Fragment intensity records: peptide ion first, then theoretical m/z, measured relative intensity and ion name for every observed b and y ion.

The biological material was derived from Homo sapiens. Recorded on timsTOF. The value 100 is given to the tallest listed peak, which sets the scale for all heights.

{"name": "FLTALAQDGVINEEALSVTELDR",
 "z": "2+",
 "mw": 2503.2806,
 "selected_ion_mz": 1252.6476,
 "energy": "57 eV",
 "productMz": [261.160, 362.207, 403.230, 433.245, 532.273, 546.329, 617.366, 633.320, 732.389, 745.424, 819.421, 860.451, 917.473, 932.505, 1003.542, 1016.541, 1129.625, 1132.584, 1243.668, 1261.627, 1372.711, 1375.670, 1488.754, 1644.844],
 "y": [5, 20, 28, 51, 22, 45, 53, 70, 48, 64, 100, 34, 7, 29, 13, 39, 32, 27, 21, 26, 23, 29, 12, 23],
 "assignment": ["b2", "b3", "y3", "b4", "y4", "b5", "b6", "y5", "y6", "b7", "y7", "b8", "b9", "y8", "y9", "b10", "b11", "y10", "b12", "y11", "b13", "y12", "y13", "y15"]}

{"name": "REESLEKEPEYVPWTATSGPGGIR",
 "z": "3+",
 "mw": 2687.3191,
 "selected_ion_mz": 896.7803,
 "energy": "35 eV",
 "productMz": [499.299, 502.226, 551.786, 600.312, 615.310, 695.828, 731.378, 744.352, 744.400, 745.362, 815.437, 844.426, 872.447, 886.928, 937.452, 972.971, 1001.490, 1067.010, 1102.564, 1199.617],
 "y": [30, 30, 25, 100, 26, 48, 34, 51, 35, 11, 36, 55, 28, 55, 60, 33, 16, 29, 30, 14],
 "assignment": ["y5", "b4", "y11²⁺", "y12²⁺", "b5", "b11²⁺", "y14²⁺", "b6", "y8", "b12²⁺", "y9", "y16²⁺", "b7", "b14²⁺", "b15²⁺", "b16²⁺", "b8", "b18²⁺", "y11", "y12"]}

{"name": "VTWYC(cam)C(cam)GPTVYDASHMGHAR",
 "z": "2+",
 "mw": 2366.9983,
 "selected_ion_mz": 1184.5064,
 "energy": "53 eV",
 "productMz": [383.215, 440.236, 550.266, 571.277, 708.336, 710.297, 866.405, 981.432, 1441.664],
 "y": [62, 68, 49, 66, 64, 46, 100, 27, 67],
 "assignment": ["y3", "y4", "b4", "y5", "y6", "b5", "y8", "y9", "y13"]}

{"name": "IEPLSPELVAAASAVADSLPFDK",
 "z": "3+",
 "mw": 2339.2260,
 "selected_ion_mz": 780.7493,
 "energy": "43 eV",
 "productMz": [340.187, 506.261, 540.303, 619.345, 637.356, 766.398, 879.482, 892.441, 1062.547, 1149.579],
 "y": [62, 93, 63, 85, 72, 100, 41, 87, 40, 76],
 "assignment": ["b3", "y4", "b5", "y5", "b6", "b7", "b8", "y8", "y10", "y11"]}

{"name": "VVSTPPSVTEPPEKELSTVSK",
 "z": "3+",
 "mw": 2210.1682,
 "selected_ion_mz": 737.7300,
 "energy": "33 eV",
 "productMz": [199.144, 286.176, 387.224, 434.261, 484.277, 607.835, 634.377, 864.457, 912.983, 963.507, 1007.023, 1056.557, 1117.610, 1214.663],
 "y": [26, 32, 20, 4, 13, 24, 19, 43, 100, 25, 56, 40, 25, 22],
 "assignment": ["b2", "b3", "b4", "y4", "b5", "y11²⁺", "y6", "y16²⁺", "y17²⁺", "y18²⁺", "y19²⁺", "y20²⁺", "y10", "y11"]}

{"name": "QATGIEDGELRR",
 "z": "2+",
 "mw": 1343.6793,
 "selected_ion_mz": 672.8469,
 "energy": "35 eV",
 "productMz": [444.304, 471.256, 573.347, 600.299, 630.368, 715.326, 745.395, 874.438, 1145.591, 1170.575],
 "y": [100, 41, 42, 53, 95, 71, 77, 44, 46, 45],
 "assignment": ["y3", "b5", "y4", "b6", "y5", "b7", "y6", "y7", "y10", "b11"]}

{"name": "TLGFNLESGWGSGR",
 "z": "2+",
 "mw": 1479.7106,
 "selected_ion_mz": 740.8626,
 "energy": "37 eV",
 "productMz": [215.139, 272.160, 376.194, 419.229, 533.272, 562.273, 619.295, 706.327, 775.398, 835.369, 862.430, 948.453, 1062.496, 1105.531, 1249.585, 1266.586],
 "y": [66, 9, 68, 52, 36, 23, 58, 89, 30, 47, 100, 65, 54, 42, 40, 9],
 "assignment": ["b2", "b3", "y4", "b4", "b5", "y5", "y6", "y7", "b7", "y8", "b8", "y9", "y10", "b10", "b12", "y12"]}

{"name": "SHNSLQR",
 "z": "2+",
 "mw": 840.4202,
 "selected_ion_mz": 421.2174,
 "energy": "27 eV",
 "productMz": [339.141, 416.262, 426.173, 503.294, 617.337, 754.395],
 "y": [39, 5, 19, 24, 100, 20],
 "assignment": ["b3", "y3", "b4", "y4", "y5", "y6"]}

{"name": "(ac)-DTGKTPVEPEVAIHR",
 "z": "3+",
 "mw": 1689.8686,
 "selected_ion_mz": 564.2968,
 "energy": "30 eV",
 "productMz": [312.178, 425.262, 444.209, 496.299, 573.817, 595.367, 724.410, 821.463, 950.505],
 "y": [61, 69, 72, 15, 88, 43, 56, 100, 75],
 "assignment": ["y2", "y3", "b4", "y4", "y10²⁺", "y5", "y6", "y7", "y8"]}

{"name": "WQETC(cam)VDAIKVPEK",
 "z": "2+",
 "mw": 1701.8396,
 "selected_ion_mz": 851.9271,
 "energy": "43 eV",
 "productMz": [315.145, 373.208, 444.188, 472.277, 545.235, 600.372, 713.456, 784.493, 804.334, 899.520, 998.588, 1103.483, 1158.619, 1259.666, 1330.646, 1388.709, 1427.699],
 "y": [37, 47, 61, 45, 74, 35, 50, 39, 52, 100, 64, 31, 10, 36, 34, 55, 19],
 "assignment": ["b2", "y3", "b3", "y4", "b4", "y5", "y6", "y7", "b6", "y8", "y9", "b9", "y10", "y11", "b11", "y12", "b12"]}

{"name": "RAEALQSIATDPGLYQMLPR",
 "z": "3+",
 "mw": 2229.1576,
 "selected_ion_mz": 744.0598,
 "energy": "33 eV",
 "productMz": [378.704, 470.764, 537.792, 541.309, 669.368, 756.400, 807.418, 940.521, 1074.576, 1156.596, 1290.651],
 "y": [66, 42, 100, 46, 35, 72, 22, 22, 29, 37, 7],
 "assignment": ["b7²⁺", "b9²⁺", "y9²⁺", "b5", "b6", "b7", "y6", "b9", "y9", "b11", "y11"]}

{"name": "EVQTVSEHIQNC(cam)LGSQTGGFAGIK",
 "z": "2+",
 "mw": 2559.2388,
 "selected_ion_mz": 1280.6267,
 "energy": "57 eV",
 "productMz": [317.218, 357.177, 458.225, 557.293, 750.414, 773.368, 1022.527, 1023.511],
 "y": [48, 44, 34, 46, 100, 27, 36, 26],
 "assignment": ["y3", "b3", "b4", "b5", "y8", "b7", "y11", "b9"]}